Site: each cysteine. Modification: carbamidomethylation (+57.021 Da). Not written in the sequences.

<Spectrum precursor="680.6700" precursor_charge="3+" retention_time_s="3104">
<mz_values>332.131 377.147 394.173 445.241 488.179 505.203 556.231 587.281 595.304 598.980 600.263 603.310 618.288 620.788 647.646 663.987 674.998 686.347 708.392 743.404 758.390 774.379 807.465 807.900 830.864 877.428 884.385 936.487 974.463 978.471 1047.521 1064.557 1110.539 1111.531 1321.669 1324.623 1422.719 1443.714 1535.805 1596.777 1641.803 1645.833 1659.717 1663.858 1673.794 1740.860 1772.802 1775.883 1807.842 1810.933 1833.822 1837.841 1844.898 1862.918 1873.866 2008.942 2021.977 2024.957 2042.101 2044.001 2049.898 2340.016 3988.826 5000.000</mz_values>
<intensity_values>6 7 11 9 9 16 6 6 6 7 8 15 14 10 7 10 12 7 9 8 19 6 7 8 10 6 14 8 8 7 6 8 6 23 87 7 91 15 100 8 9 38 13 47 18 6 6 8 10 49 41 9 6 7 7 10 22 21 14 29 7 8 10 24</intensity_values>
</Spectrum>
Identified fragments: 445.241 y4, 743.404 y7, 974.463 y9, 1111.531 y10, 1321.669 y12, 1422.719 y13, 1535.805 y14, 1663.858 y15, 1810.933 y16, 377.147 b3, 505.203 b4, 618.288 b5, 1645.833 y15-H2O, 488.179 b4-NH3, 674.998 precursor-NH3 3+
Putative IDs:
#1 DNFQITPIHCAAINPNSK (prob. 99%)
Chemical formula: C88H138N26O28S; Intensity explained: 50%; Backbone bonds with an ion: 9 of 17; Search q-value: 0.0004; Order not shown by the fragments: D1-N2, P7-I8, C10-A11, A12-N14, P15-K18

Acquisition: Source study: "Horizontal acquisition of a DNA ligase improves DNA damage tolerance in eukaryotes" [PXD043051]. The biological material was derived from Adineta vaga. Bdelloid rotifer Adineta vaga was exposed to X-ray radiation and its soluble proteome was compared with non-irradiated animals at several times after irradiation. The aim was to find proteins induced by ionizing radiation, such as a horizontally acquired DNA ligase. Recorded for this sample: material: whole animal soluble protein extract. Enzyme: trypsin. Instrument used: timsTOF Pro.